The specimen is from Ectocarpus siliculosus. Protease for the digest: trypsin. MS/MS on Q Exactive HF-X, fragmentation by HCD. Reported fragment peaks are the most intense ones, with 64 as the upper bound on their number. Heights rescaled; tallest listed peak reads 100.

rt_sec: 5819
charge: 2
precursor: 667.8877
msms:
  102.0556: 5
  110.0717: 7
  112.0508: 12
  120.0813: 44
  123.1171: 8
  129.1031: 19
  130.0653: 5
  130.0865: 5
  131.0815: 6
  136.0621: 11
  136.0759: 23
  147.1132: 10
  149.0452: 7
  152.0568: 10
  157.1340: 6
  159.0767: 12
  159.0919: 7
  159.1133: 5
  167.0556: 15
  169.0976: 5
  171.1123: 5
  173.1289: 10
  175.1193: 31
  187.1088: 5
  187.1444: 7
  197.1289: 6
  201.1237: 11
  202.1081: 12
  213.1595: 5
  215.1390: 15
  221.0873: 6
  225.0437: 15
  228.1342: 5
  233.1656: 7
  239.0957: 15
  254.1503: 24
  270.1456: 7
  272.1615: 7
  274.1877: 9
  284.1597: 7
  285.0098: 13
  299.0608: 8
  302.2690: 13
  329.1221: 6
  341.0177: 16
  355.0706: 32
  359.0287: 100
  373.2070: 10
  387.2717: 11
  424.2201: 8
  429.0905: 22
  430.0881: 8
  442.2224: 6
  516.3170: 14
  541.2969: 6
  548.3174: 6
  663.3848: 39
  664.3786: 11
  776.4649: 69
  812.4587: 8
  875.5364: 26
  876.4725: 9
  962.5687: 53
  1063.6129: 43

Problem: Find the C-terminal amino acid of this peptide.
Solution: R = arginine.

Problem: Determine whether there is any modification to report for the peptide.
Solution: No, none to report.

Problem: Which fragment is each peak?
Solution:
175.1193,y1
274.1877,y2
387.2717,y3
516.3170,y4
663.3848,y5
776.4649,y6
875.5364,y7
962.5687,y8
1063.6129,y9
159.0767,b2
272.1615,b3
373.2070,b4
254.1503,b3-H2O
541.2969,b6-H2O
131.0815,a2
159.1133,internal-SV-CO
169.0976,internal-SV-H2O
173.1289,internal-SL-CO
187.1088,internal-SV
187.1444,internal-LT-CO
197.1289,internal-LT-H2O
201.1237,internal-SL
213.1595,internal-VL
215.1390,internal-LT
102.0556,immonium E
120.0813,immonium F

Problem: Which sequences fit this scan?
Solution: ASLTSVLFELVR, 0.99

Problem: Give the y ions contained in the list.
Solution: y1, y2, y3, y4, y5, y6, y7, y8 and y9.